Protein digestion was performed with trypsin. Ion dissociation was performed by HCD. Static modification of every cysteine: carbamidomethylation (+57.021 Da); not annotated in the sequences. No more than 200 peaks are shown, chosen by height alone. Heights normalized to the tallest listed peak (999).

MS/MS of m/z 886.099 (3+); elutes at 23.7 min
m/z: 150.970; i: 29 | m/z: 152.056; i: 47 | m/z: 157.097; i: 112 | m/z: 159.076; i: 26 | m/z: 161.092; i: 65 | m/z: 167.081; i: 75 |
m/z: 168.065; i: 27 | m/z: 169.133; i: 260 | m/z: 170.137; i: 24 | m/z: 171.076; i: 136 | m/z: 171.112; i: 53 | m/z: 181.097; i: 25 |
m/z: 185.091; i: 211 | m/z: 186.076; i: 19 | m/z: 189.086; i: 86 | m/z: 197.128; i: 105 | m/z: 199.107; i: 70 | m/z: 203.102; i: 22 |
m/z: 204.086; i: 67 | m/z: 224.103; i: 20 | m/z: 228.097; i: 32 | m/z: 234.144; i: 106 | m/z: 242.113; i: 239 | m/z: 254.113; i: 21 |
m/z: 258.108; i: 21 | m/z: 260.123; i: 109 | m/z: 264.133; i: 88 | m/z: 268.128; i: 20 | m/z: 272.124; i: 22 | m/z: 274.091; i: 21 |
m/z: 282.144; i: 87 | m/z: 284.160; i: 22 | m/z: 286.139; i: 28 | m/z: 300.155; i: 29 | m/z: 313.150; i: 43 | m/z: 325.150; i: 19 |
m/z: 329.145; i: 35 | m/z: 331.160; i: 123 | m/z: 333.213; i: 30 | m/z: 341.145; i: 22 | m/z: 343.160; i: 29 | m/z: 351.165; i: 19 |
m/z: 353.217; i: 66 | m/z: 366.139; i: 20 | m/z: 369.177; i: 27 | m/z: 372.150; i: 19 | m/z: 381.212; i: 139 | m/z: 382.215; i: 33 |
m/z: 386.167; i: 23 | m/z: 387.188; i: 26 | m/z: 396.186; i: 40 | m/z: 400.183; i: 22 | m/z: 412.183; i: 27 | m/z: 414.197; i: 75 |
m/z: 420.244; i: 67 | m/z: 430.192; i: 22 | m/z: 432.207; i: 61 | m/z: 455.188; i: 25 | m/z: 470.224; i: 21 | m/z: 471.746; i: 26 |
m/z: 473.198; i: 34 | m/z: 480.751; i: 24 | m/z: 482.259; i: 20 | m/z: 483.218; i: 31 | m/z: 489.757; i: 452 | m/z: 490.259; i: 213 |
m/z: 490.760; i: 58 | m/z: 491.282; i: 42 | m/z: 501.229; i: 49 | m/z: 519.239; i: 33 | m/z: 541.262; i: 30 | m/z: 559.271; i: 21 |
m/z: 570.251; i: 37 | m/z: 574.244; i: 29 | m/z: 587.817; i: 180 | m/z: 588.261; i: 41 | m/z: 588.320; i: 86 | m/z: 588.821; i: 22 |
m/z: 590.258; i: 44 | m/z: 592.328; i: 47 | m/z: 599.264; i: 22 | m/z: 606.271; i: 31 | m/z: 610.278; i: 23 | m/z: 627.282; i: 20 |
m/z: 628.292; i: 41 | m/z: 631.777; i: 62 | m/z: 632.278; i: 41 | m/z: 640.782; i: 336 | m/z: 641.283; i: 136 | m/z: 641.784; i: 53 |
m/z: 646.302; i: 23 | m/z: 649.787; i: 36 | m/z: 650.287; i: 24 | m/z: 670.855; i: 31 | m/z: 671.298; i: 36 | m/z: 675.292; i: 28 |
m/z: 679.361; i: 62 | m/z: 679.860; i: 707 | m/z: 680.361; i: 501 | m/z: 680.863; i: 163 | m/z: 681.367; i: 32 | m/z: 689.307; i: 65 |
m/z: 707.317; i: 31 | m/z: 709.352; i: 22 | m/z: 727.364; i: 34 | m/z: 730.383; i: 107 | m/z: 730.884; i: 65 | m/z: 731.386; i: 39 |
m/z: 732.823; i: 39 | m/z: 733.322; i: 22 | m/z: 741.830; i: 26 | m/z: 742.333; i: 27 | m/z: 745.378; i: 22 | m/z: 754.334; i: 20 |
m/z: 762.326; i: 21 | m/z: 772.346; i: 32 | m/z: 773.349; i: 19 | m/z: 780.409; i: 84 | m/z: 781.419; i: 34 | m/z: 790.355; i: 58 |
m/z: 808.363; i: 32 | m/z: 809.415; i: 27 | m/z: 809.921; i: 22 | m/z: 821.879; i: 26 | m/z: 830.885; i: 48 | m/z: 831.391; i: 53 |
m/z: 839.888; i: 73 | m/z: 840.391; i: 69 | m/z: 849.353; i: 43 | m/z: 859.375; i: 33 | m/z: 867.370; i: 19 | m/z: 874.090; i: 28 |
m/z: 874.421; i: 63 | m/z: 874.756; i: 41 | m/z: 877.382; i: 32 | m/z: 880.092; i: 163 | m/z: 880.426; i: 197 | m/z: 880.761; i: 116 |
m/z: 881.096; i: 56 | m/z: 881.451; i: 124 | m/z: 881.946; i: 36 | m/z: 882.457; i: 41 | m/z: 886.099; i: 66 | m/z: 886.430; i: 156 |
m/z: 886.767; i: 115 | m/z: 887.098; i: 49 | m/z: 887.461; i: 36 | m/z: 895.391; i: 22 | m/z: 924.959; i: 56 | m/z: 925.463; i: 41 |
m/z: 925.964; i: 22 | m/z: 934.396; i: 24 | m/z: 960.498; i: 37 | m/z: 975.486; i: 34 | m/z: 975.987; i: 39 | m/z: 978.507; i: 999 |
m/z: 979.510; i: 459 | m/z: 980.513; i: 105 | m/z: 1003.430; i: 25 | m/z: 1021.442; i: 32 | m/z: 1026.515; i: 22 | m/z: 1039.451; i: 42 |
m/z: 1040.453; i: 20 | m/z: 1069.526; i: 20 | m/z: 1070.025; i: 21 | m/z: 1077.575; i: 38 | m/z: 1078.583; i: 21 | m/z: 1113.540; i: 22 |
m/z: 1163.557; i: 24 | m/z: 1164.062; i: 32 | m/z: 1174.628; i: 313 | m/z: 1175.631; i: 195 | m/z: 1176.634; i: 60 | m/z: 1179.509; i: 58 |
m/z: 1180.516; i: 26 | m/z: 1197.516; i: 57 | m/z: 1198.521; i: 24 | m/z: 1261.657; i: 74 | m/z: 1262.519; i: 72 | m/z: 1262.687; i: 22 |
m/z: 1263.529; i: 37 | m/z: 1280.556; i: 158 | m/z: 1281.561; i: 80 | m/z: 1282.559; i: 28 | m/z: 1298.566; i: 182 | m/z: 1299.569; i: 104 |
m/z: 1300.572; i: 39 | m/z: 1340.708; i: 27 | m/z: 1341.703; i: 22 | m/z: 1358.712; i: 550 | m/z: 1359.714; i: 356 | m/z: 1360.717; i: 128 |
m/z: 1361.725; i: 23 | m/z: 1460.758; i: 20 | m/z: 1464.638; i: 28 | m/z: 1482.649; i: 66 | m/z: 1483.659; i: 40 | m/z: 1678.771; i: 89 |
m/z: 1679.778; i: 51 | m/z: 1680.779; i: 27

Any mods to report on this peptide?
No, nothing to report.

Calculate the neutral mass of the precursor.
In daltons, 2655.275, from (m/z − 1.00728) × 3.

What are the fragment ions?
234.144 (y2 +SK), 333.213 (y3 +V), 420.244 (y4 +S), 491.282 (y5 +A), 592.328 (y6 +T), 679.361 (y7 +S), 780.409 (y8 +T), 881.451 (y9 +T), 978.507 (y10 +P), 489.757 (y10++), 1077.575 (y11 +V), 1174.628 (y12 +P), 587.817 (y12++), 1261.657 (y13 +S), 1358.712 (y14 +P), 679.860 (y14++), 730.383 (y15++ +T), 809.415 (y17++ +GT), 924.959 (y20++ +SGS), 975.486 (y21++ +T), 1069.526 (y23++ +ST), 1163.557 (y25++ +TS), 189.086 (b2 +TS), 260.123 (b3 +A), 331.160 (b4 +A), 432.207 (b5 +T), 519.239 (b6 +S), 606.271 (b7 +S), 707.317 (b8 +T), 808.363 (b9 +T), 895.391 (b10 +S), 1039.451 (b12 +GS), 1197.516 (b14 +GT), 1298.566 (b15 +T), 1482.649 (b17 +PS), 1678.771 (b19 +PV), 960.498 (y10-H2O), 480.751 (y10-H2O++), 1340.708 (y14-H2O), 670.855 (y14-H2O++), 171.076 (b2-H2O), 242.113 (b3-H2O), 313.150 (b4-H2O), 414.197 (b5-H2O), 501.229 (b6-H2O), 588.261 (b7-H2O), 689.307 (b8-H2O), 790.355 (b9-H2O), 877.382 (b10-H2O), 1021.442 (b12-H2O), 1179.509 (b14-H2O), 1280.556 (b15-H2O), 1464.638 (b17-H2O), 161.092 (a2), 880.092 (precursor-H2O+++), 886.099 (precursor+++), 157.097 (internal PS-CO), 159.076 (internal SA), 167.081 (internal PS-H2O), 169.133 (internal PV-CO), 171.112 (internal TP-CO), 181.097 (internal TP-H2O), 185.091 (internal PS), 197.128 (internal PV), 199.107 (internal TP), 203.102 (internal TT), 264.133 (internal PSP-H2O), 268.128 (internal TPS-H2O), 282.144 (internal PSP), 284.160 (internal SPV), 286.139 (internal TPS), 300.155 (internal TTP), 381.212 (internal PSPV), 387.188 (internal TTPS), 559.271 (internal PTTSTA), 170.137 (internal PV-CO M+1), 382.215 (internal PSPV M+1), 490.259 (y10++ M+1), 490.760 (y10++ M+2), 588.320 (y12++ M+1), 588.821 (y12++ M+2), 680.361 (y14++ M+1), 680.863 (y14++ M+2), 681.367 (y14++ M+3), 730.884 (y15++ M+1), 731.386 (y15++ M+2), 781.419 (y8 M+1), 809.921 (y17++ M+1), 880.426 (precursor-H2O+++ M+1), 880.761 (precursor-H2O+++ M+2), 881.096 (precursor-H2O+++ M+3), 882.457 (y9 M+1), 886.430 (precursor+++ M+1), 886.767 (precursor+++ M+2), 887.098 (precursor+++ M+3), 925.463 (y20++ M+1), 925.964 (y20++ M+2), 975.987 (y21++ M+1), 979.510 (y10 M+1), 980.513 (y10 M+2), 1040.453 (b12 M+1), 1070.025 (y23++ M+1), 1078.583 (y11 M+1), 1164.062 (y25++ M+1), 1175.631 (y12 M+1), 1176.634 (y12 M+2), 1180.516 (b14-H2O M+1), 1198.521 (b14 M+1), 1281.561 (b15-H2O M+1), 1282.559 (b15-H2O M+2), 1299.569 (b15 M+1), 1300.572 (b15 M+2), 1341.703 (y14-H2O M+1), 1359.714 (y14 M+1), 1360.717 (y14 M+2), 1361.725 (y14 M+3), 1483.659 (b17 M+1), 1679.778 (b19 M+1), 1680.779 (b19 M+2)

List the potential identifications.
TSAATSSTTSGSGTTPSPVPTTSTASVSK
Match confidence: 99%